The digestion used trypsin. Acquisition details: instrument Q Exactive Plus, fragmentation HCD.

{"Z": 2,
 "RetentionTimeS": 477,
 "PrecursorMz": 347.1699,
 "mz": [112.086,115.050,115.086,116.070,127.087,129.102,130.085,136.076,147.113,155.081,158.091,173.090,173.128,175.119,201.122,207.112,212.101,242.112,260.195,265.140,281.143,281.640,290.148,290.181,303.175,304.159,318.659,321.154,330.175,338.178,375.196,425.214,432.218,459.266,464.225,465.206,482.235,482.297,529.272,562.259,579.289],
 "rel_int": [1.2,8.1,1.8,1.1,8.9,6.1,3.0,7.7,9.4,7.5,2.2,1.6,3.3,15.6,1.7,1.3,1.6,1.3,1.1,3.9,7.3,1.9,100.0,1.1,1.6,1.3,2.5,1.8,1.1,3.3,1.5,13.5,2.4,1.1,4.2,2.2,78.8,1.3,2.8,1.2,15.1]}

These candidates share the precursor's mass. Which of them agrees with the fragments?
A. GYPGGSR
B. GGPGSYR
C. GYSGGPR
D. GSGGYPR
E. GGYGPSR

B fits best. Totals of matched b and y ions: 2 for A, 9 for B, 2 for C, 2 for D and 5 for E.

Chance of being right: 99%
Labelled peaks:
- 112.09: Imm-R-NH3
- 115.05: b(2)
- 127.09: int. GP-CO
- 136.08: Imm-Y
- 155.08: int. GP
- 158.09: y(1)-NH3
- 175.12: y(1)
- 212.10: b(3)
- 242.11: int. PGS
- 281.14: y(5)-H2O^2
- 290.15: y(5)^2
- 318.66: y(6)^2
- 321.15: y(2)-NH3
- 338.18: y(2)
- 425.21: y(3)
- 464.23: y(4)-H2O
- 465.21: y(4)-NH3
- 482.24: y(4)
- 562.26: y(5)-NH3
- 579.29: y(5)